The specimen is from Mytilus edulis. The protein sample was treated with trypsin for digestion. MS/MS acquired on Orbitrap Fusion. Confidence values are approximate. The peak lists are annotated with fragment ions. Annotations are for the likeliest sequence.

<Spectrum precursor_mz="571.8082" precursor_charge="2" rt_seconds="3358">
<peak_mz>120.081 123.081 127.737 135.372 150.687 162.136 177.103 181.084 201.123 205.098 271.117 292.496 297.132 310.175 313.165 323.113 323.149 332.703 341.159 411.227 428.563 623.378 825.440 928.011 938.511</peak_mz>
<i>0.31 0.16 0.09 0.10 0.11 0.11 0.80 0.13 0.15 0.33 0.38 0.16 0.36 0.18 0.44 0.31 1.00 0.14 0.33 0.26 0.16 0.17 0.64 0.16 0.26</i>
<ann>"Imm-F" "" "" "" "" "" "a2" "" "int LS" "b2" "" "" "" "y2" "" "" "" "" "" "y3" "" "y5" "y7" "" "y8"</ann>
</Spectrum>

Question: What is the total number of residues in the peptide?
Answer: Residues: 10.

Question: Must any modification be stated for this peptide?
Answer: None.

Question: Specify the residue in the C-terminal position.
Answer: It is lysine (K).

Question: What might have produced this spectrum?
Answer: GFLSDVITYK (confidence 0.99)

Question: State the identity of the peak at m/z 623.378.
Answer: m/z 623.378 corresponds to y5, i.e. the last 5 residues (VITYK), charge 1+.

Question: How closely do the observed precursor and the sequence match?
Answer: Calc. m/z 571.8082, error -0.1 ppm.